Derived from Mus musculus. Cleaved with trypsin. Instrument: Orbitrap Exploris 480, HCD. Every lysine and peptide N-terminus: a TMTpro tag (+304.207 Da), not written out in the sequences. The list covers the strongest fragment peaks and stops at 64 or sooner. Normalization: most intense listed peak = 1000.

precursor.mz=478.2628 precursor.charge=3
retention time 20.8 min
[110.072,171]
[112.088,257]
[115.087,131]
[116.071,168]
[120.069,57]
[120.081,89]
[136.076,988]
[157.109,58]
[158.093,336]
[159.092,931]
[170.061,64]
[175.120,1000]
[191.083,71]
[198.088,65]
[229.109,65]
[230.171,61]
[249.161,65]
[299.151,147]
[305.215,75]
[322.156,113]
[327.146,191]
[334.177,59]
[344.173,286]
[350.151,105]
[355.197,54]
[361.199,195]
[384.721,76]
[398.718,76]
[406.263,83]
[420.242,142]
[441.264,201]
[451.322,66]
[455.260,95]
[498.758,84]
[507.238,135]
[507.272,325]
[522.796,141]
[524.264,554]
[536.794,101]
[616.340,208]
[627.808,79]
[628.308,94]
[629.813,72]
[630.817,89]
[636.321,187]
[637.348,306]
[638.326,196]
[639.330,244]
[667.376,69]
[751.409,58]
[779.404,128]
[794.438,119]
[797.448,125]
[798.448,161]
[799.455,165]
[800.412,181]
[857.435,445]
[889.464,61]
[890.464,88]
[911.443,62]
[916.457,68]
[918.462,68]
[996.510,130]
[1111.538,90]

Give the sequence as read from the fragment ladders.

With a charge of 3+, the precursor at m/z 478.2628 amounts to 1431.767 Da as a neutral molecule.

y series (read from the C-terminus; start 19.018, water plus a proton):
y1 175.120: +156.102 = R
y2 361.199: +186.079 = W
y3 524.264: +163.065 = Y
y4 637.348: +113.084 = L/I
y5 800.412: +163.064 = Y
y6 857.435: +57.023 = G
Step from the last y ion to MH+: 575.34 = perhaps D + R, after taking off the terminal +304.21 (order unknown)

These singly charged ions give only part of the sequence: [gap 575.34]GYLYWR. Leu and Ile weigh the same, so both are written L.

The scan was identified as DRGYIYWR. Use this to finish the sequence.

(+304.21)-DR weighs 575.335, for the gap of 575.34.
Total: 1431.758 Da calculated, 1431.767 Da from the precursor.

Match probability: 0.99
Assigned peaks:
ion	m/z
y1+	175.12
y2+	361.20
y3+	524.26
y4+	637.35
y5+	800.41
y6+	857.44
y7++	507.27
b1+	420.24
b4++	398.72
b5++	455.26
b6++	536.79
y1-H2O+	157.11
y1-NH3+	158.09
y2-NH3+	344.17
y3-NH3+	507.24
y7-NH3+	996.51
y7-NH3++	498.76
b3-NH3+	616.34
b4-NH3+	779.40
internal-YW-CO	322.16
internal-GYI	334.18
internal-YW	350.15
imm(R-NH3)	112.09
imm(Y)	136.08
imm(W)	159.09
intact tag	305.22